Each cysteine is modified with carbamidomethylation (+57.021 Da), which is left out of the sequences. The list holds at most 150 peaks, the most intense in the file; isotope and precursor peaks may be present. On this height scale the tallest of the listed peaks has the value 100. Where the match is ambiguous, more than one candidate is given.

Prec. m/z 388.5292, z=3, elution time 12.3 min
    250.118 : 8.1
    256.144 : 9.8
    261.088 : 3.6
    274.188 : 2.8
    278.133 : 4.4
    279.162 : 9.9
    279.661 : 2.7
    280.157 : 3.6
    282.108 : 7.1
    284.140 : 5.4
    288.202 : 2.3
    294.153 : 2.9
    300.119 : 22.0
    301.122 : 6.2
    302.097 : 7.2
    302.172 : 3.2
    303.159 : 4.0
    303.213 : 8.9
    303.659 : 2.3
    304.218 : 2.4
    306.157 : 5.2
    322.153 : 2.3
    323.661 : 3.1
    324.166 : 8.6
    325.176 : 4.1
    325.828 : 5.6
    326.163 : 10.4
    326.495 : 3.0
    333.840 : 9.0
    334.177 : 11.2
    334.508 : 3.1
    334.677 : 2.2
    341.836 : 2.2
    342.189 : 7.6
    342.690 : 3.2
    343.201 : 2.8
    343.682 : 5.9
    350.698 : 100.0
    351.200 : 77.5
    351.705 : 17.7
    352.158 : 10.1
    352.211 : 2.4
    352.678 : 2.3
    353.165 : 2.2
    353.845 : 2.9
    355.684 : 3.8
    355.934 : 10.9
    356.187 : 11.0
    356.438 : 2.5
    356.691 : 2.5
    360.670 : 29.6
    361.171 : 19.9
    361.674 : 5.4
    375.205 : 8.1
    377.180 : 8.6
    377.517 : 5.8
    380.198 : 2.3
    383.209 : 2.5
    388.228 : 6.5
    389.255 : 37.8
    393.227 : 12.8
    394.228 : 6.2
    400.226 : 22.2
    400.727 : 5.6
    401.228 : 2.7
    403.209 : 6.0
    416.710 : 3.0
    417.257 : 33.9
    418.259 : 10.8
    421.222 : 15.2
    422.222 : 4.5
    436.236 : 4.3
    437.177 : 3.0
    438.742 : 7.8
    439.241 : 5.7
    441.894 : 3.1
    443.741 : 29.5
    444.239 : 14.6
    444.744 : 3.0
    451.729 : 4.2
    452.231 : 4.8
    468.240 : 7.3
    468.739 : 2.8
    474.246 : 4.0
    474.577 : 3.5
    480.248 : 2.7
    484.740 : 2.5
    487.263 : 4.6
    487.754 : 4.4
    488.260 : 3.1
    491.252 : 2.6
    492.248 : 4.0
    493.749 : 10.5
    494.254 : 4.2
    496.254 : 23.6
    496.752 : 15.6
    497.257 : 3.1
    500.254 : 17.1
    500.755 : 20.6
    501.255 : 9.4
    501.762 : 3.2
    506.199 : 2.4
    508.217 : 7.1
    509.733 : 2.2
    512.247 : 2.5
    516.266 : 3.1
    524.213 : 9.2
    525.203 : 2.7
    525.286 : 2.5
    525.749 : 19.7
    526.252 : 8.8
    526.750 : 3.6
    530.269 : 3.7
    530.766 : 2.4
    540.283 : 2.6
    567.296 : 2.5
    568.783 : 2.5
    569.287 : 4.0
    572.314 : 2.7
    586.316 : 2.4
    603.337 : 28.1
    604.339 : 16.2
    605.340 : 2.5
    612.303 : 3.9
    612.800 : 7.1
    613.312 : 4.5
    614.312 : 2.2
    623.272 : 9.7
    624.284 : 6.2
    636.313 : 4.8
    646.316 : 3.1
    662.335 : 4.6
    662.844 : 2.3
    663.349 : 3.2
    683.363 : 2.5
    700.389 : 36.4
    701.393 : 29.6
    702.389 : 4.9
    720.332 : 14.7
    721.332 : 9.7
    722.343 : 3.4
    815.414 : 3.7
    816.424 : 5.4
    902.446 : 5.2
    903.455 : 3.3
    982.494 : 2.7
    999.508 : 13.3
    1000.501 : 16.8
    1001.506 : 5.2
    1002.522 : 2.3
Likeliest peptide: IDADLKDAM(ox)R - probable, 90%
Modified residues: oxidation on M9
Molecular formula: C47H82N14O18S
Precursor mass error: +0.5 ppm
Peak annotations: y2 = 322.153 | y6-CH4SO^2 = 343.201 | y6^2 = 375.205 | y8-CH4SO^2 = 436.236 | y8^2 = 468.240 | y8^2 iso1 = 468.739 | y9-CH4SO^2 = 493.749 | y9-CH4SO^2 iso1 = 494.254 | y4 = 508.217 | y9^2 = 525.749 | y9^2 iso1 = 526.252 | y9^2 iso2 = 526.750 | y5-CH4SO = 572.314 | y5 = 636.313
Apparently also in the isolation window: GAPVSHPSDPWNKR (4+, m/z 387.70): y2 = 303.213 | y3 = 417.257 | y4 = 603.337 | y5 = 700.389 | y6 = 815.414 | y7 = 902.446 | y8 = 999.508

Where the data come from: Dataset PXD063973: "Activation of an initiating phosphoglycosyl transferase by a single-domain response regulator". The biological source of the sample is Myxococcus xanthus DK 1622. Recorded for this sample: strain: DK1622 background; material: cells. enzyme=trypsin. Instrument: Orbitrap Exploris 480; fragmentation: HCD.